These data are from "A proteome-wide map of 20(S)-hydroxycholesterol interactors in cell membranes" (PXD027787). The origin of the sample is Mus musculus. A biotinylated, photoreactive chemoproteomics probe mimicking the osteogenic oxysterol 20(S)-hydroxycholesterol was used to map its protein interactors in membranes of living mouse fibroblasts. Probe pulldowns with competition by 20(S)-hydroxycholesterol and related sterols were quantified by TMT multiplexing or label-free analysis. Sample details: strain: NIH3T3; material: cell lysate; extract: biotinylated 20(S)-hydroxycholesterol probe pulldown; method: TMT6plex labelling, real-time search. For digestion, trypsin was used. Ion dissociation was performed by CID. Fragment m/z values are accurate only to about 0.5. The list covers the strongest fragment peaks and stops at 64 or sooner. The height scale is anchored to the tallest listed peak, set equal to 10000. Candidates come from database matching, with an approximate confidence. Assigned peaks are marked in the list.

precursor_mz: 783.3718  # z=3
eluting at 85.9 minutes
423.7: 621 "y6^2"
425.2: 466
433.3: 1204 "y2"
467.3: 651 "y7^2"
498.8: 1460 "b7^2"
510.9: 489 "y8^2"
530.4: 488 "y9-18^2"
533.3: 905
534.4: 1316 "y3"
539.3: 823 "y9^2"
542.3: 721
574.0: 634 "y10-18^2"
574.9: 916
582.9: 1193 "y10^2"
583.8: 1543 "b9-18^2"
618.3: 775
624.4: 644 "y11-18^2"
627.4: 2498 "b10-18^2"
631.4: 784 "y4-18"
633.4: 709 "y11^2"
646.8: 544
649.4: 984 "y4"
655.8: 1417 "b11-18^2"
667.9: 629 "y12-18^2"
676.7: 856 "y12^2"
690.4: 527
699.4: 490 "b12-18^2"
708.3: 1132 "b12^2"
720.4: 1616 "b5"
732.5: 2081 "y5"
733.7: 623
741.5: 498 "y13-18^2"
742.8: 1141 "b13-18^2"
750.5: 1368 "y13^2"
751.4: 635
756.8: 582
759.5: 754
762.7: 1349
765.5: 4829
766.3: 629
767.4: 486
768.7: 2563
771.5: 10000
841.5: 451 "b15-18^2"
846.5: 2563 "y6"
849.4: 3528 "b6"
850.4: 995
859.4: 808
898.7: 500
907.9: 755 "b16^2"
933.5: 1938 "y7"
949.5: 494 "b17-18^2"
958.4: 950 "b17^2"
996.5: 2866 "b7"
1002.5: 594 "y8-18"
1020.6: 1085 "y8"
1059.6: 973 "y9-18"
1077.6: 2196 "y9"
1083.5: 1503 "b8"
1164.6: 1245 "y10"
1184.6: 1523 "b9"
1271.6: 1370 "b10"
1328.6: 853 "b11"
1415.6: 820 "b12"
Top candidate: (+229.16)-SC(+57.02)SGVEFSTSGSSNT(-18.01)DTGK(+229.16) (50%); (+229.16)-SC(+57.02)SGVEFSTSGSSNTD(-18.01)TGK(+229.16) (35%)
These differ only in where the modification sits.
Source protein: Non-selective voltage-gated ion channel VDAC2 (Vdac2, Q60930); Position in protein: 47-65